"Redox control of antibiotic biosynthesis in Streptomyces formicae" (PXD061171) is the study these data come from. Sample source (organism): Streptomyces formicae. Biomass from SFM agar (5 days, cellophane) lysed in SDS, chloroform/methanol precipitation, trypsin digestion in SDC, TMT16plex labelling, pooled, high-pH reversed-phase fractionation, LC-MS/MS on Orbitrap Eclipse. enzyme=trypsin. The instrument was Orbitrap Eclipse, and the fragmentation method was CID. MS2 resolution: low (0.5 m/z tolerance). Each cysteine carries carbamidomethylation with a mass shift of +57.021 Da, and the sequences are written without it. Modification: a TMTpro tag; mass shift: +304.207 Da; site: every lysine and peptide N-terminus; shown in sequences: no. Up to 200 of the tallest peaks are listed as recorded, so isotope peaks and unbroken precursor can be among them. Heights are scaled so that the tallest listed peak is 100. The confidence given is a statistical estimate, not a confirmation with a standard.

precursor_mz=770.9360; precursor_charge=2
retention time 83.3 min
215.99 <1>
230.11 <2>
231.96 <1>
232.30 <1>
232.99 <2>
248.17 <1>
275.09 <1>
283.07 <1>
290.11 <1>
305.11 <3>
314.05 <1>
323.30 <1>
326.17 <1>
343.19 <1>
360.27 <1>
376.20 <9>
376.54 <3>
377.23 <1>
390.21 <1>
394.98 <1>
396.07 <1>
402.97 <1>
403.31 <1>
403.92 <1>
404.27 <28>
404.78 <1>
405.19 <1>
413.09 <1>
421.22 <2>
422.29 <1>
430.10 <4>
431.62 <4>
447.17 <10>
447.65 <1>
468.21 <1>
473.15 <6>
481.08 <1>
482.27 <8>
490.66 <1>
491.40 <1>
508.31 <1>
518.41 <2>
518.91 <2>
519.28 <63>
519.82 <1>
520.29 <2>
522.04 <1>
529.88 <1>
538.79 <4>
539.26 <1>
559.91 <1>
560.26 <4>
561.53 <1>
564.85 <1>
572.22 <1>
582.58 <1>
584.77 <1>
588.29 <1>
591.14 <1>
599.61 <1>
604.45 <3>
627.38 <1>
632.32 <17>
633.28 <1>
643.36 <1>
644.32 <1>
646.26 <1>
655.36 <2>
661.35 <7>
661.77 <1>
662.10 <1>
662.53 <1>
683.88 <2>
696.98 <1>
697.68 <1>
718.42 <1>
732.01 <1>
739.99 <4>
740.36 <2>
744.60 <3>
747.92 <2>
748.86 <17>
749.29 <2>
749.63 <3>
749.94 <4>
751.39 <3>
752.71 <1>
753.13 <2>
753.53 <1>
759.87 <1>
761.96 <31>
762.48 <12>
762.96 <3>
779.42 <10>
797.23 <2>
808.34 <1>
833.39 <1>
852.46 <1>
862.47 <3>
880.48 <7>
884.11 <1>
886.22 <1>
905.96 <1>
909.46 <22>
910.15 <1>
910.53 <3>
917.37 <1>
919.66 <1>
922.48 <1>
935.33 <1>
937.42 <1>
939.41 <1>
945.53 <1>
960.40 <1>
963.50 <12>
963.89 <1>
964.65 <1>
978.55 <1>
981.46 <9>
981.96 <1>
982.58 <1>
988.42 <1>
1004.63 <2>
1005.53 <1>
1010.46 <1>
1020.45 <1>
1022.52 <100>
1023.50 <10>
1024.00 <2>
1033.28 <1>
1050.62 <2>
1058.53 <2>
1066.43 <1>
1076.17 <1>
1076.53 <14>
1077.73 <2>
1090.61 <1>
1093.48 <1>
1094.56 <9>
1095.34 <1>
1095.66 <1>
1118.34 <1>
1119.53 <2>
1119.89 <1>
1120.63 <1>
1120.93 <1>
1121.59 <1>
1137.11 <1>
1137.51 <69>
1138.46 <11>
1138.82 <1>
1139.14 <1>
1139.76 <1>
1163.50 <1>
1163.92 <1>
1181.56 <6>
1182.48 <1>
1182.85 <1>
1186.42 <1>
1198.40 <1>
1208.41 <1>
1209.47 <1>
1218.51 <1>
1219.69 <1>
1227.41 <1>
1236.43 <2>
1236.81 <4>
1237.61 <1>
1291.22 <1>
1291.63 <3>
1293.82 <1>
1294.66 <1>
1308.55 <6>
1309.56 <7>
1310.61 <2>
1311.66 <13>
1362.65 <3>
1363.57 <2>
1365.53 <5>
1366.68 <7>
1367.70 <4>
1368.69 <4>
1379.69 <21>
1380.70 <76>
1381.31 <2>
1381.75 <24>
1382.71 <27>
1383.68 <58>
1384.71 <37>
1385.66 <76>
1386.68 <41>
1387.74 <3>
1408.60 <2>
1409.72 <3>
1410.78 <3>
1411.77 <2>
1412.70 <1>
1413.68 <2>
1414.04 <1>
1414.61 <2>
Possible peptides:
#1 VDLFTTISQGR	secure, 99%
Mods: only the fixed ones
Molecular formula: C62[13C]7H114N16[15N]2O21
Matched intensity: 45%
Backbone bonds with an ion: 10 of 10
Protein: Putative secreted protein (KY5_2480, A0A291Q7H2)
Position in protein: 235-245
Organism: Streptomyces formicae
Order not fixed by the main ion series: none
What each peak is: 376.20 a1 | 404.27 b1 | 430.10 y4-NH3 | 447.17 y4 | 519.28 b2 | 560.26 y5 | 604.45 a3 | 632.32 b3 | 633.28 b3 iso1 | 661.35 y6 | 751.39 a4 | 761.96 prec-H2O²⁺ | 779.42 b4 | 862.47 b5-H2O | 880.48 b5 | 909.46 y8 | 963.50 b6-H2O | 981.46 b6 | 1022.52 y9 | 1023.50 y9 iso1 | 1076.53 b7-H2O | 1094.56 b7 | 1119.53 y10-H2O | 1137.51 y10 | 1138.46 y10 iso1 | 1181.56 b8 | 1182.48 b8 iso1 | 1291.63 b9-H2O | 1309.56 b9 | 1310.61 b9 iso1 | 1366.68 b10 | 1367.70 b10 iso1